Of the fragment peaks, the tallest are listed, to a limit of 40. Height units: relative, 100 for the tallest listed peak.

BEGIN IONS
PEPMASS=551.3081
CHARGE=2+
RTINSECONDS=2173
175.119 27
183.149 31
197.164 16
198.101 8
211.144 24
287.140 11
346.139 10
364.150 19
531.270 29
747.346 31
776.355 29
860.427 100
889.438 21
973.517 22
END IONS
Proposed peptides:
1) KIITDC[Carbamidomethyl]PVR, near certain
Molecular formula: C47H84N14O14S
Calculated mass: 1100.6012 Da
Precursor error: +0.4 ppm
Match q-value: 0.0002
Precursor neutral mass: 1100.602 Da
Ion assignments: 175.12 y1; 531.27 y4; 747.35 y6; 860.43 y7; 973.52 y8

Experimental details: The sample originates from Aquifex aeolicus. Digestion: trypsin. Precursors were fragmented using HCD; instrument: Q Exactive.